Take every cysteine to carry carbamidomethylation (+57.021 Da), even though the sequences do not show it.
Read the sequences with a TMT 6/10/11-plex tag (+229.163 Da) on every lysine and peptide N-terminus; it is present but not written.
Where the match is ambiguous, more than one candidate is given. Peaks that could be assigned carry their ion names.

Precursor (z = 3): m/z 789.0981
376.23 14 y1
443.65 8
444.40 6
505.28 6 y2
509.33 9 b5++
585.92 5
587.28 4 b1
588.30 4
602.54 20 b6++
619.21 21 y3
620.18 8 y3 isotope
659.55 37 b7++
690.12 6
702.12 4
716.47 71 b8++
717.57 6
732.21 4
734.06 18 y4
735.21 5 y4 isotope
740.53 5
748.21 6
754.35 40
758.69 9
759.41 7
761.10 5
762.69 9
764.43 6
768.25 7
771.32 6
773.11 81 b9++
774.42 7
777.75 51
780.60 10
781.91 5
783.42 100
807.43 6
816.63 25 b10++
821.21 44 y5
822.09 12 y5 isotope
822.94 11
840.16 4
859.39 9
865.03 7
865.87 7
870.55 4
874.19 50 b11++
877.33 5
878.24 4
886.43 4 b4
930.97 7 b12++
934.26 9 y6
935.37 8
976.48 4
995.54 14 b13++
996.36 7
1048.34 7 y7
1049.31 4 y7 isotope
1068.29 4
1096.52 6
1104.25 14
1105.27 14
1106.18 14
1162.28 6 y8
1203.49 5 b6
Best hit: KLGEMWNNLSDNEK
Match confidence: 99%
Mods: only the fixed ones
Molecular formula: C95[13C]12H172N23[15N]3O31S
Matched intensity: 52%
Cleavages seen: 11 of 13
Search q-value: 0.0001
From protein: High mobility group protein B3 (Hmgb3, O54879)
Protein positions: 126-139

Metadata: The origin of the sample is Mus musculus. Digest: trypsin. Tandem mass spectra were obtained by CID. Low-resolution MS/MS; allow 0.5 m/z on fragment masses.